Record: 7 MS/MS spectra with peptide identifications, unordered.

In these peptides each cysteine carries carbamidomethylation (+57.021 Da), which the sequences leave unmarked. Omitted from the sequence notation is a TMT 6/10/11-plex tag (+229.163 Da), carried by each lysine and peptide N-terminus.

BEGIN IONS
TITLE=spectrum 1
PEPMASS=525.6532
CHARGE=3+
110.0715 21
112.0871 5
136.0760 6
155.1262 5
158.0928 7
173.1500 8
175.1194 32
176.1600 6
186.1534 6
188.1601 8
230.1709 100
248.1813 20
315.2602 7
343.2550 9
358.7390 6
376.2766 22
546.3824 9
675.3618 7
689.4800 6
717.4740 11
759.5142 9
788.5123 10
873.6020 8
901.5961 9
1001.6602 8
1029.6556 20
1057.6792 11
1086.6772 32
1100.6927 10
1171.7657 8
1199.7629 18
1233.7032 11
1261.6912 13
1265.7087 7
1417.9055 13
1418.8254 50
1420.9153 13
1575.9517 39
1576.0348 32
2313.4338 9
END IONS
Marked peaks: 112.0871 (Imm-R-NH3), 158.0928 (y1-NH3), 175.1194 (y1), 230.1709 (cleaved tag), 315.2602 (a1), 343.2550 (b1), 675.3618 (y6)
Match: IAKEGQLMAR [fairly confident, 90%]
Modified residues: only the fixed ones | Elemental formula: C63[13C]8H125N17[15N]2O18S | Calculated monoisotopic mass: 1573.9380 Da | Explained intensity: 26% | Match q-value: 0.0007 | From protein: Protein O-glucosyltransferase 3 (POGLUT3, Q7Z4H8) | Taxon: Homo sapiens | Measured neutral mass: 1573.938 Da

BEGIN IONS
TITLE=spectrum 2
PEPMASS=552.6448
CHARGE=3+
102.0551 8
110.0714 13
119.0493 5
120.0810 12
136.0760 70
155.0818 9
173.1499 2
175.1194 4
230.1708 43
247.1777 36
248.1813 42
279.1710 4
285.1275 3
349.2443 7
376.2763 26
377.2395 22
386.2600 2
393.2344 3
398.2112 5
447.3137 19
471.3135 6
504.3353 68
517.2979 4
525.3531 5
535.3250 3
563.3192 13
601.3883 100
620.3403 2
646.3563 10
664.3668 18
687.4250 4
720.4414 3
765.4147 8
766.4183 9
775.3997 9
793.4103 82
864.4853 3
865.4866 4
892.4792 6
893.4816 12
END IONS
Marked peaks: 102.0551 (Imm-E), 120.0810 (Imm-F), 136.0760 (Imm-Y), 155.0818 (PG internal), 230.1708 (cleaved tag), 349.2443 (a1), 376.2763 (y1), 377.2395 (b1), 447.3137 (y2), 504.3353 (y3), 535.3250 (a2), 563.3192 (b2), 601.3883 (y4), 646.3563 (b3-H2O), 664.3668 (b3), 765.4147 (a4), 775.3997 (b4-H2O), 793.4103 (b4), 864.4853 (a5), 892.4792 (b5)
Match: FWTEVYPGAK [confident, 99%]
Modified residues: only the fixed ones | Elemental formula: C75[13C]8H120N14[15N]2O19 | Calculated monoisotopic mass: 1654.9125 Da | Explained intensity: 76% | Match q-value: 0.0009 | From protein: Ribosome biogenesis protein BMS1 homolog (BMS1, Q14692) | Taxon: Homo sapiens | Measured neutral mass: 1654.913 Da

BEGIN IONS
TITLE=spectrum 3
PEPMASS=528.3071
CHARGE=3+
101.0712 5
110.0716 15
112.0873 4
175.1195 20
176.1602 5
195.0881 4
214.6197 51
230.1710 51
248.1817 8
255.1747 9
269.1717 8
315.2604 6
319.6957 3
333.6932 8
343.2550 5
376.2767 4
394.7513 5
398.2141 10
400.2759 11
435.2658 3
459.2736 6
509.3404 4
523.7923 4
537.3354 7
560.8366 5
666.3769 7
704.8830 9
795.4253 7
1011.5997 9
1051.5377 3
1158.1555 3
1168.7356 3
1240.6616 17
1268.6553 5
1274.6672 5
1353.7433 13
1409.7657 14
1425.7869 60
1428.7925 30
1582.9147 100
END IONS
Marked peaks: 101.0712 (Imm-Q), 110.0716 (Imm-H), 112.0873 (Imm-R-NH3), 175.1195 (y1), 230.1710 (cleaved tag), 269.1717 (b3++), 315.2604 (a1), 333.6932 (b4++), 343.2550 (b1), 394.7513 (y4++), 398.2141 (b5++), 400.2759 (b2), 459.2736 (y5++), 509.3404 (a3), 523.7923 (y6++), 537.3354 (b3), 666.3769 (b4), 795.4253 (b5), 1051.5377 (b7), 1240.6616 (y8), 1582.9147 (precursor)
Match: LGHEEQQKR [confident, 99%]
Modified residues: only the fixed ones | Elemental formula: C62[13C]8H117N19[15N]2O20 | Calculated monoisotopic mass: 1581.8993 Da | Explained intensity: 56% | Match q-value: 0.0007 | From protein: Reticulocalbin-2 (RCN2, Q14257) | Taxon: Homo sapiens | Measured neutral mass: 1581.899 Da

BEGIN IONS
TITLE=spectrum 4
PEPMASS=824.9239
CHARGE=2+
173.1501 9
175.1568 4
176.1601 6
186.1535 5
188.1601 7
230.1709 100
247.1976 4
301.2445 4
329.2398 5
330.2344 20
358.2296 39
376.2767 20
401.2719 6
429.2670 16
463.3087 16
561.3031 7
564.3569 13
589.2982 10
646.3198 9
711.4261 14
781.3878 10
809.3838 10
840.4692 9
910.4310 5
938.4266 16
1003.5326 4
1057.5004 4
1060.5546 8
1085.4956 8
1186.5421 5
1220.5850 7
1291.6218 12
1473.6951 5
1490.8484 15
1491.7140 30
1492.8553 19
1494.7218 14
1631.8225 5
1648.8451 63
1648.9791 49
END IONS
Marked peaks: 230.1709 (cleaved tag), 330.2344 (a1), 358.2296 (b1), 376.2767 (y1), 401.2719 (a2), 429.2670 (b2), 463.3087 (y2), 561.3031 (a3), 564.3569 (y3), 589.2982 (b3), 646.3198 (b4), 711.4261 (y4), 781.3878 (a5), 809.3838 (b5), 840.4692 (y5), 910.4310 (a6), 938.4266 (b6), 1003.5326 (y6), 1057.5004 (a7), 1060.5546 (y7), 1085.4956 (b7), 1186.5421 (b8), 1220.5850 (y8), 1291.6218 (y9), 1648.8451 (precursor)
Match: QACGYEFTSK [confident, 99%]
Modified residues: only the fixed ones | Elemental formula: C67[13C]8H115N15[15N]2O22S | Calculated monoisotopic mass: 1647.8332 Da | Explained intensity: 70% | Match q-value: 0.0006 | From protein: Cullin-2 (CUL2, Q13617) | Taxon: Homo sapiens | Measured neutral mass: 1647.833 Da

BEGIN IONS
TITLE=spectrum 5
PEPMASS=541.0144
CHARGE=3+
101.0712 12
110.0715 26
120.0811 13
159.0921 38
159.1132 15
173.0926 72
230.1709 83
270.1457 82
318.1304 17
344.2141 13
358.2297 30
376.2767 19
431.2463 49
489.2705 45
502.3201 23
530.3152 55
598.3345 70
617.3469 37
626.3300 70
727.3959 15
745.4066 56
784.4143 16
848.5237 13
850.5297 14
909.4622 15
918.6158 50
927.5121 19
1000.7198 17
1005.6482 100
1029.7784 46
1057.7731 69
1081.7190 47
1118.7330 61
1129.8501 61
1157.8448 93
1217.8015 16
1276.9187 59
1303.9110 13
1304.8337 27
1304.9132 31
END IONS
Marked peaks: 120.0811 (Imm-F), 230.1709 (cleaved tag), 318.1304 (y3), 1029.7784 (a3), 1057.7731 (b3), 1303.9110 (b5)
Match: KKLVFPSD [fairly confident, 85%]
Modified residues: only the fixed ones | Elemental formula: C68[13C]12H132N13[15N]3O18 | Calculated monoisotopic mass: 1620.0219 Da | Explained intensity: 15% | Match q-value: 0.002 | From protein: Caspase-8 (CASP8, Q14790) | Taxon: Homo sapiens | Measured neutral mass: 1620.021 Da

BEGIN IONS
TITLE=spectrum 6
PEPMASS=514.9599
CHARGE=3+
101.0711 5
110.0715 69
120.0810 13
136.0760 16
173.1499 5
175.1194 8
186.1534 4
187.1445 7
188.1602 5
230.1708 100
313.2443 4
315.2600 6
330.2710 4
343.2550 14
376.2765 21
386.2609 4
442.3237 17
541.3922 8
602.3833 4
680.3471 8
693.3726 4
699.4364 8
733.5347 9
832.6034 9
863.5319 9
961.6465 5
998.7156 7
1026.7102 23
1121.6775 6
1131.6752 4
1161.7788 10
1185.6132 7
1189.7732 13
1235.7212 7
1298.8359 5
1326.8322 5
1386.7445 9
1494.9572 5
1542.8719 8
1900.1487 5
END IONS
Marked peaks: 120.0810 (Imm-F), 230.1708 (cleaved tag), 376.2765 (y1), 602.3833 (y3-NH3), 680.3471 (b4), 699.4364 (y4-NH3), 863.5319 (y5), 1542.8719 (precursor)
Match: SFSEFPSRK [fairly confident, 90%]
Modified residues: only the fixed ones | Elemental formula: C65[13C]8H113N15[15N]2O19 | Calculated monoisotopic mass: 1541.8608 Da | Explained intensity: 35% | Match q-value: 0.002 | From protein: Superkiller complex protein 2 (SKIC2, Q15477) | Taxon: Homo sapiens | Measured neutral mass: 1541.858 Da

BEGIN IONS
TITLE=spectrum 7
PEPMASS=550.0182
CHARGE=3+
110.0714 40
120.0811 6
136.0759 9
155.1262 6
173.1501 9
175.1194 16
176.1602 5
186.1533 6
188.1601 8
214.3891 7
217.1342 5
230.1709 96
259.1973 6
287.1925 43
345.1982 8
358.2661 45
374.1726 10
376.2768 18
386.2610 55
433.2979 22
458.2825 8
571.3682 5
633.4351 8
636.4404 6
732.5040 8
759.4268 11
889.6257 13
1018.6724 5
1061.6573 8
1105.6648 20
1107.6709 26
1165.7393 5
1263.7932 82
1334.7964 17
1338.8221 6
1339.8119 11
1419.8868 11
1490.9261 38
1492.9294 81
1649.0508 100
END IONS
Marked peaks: 120.0811 (Imm-F), 230.1709 (cleaved tag), 259.1973 (a1), 287.1925 (b1), 358.2661 (a2), 374.1726 (PFE internal), 376.2768 (y1), 386.2610 (b2), 433.2979 (y2), 759.4268 (b5), 889.6257 (y4), 1018.6724 (y5), 1165.7393 (y6)
Match: GVPFEVKGK [confident, 99%]
Modified residues: only the fixed ones | Elemental formula: C69[13C]12H133N14[15N]3O18 | Calculated monoisotopic mass: 1647.0328 Da | Explained intensity: 38% | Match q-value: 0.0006 | From protein: Aminoacyl tRNA synthase complex-interacting multifunctional protein 1 (AIMP1, Q12904) | Taxon: Homo sapiens | Measured neutral mass: 1647.033 Da

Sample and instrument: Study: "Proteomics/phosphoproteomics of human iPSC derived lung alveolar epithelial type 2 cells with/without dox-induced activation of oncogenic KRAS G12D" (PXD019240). Taxonomy: Homo sapiens. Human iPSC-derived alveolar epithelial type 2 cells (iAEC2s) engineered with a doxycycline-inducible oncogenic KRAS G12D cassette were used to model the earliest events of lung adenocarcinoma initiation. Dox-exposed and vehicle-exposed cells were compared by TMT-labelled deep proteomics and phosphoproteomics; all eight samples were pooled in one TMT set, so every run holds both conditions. The enzyme used for digestion was trypsin. Instrument of acquisition: Q Exactive HF-X. Note that fragments of known charge are reported as if singly charged.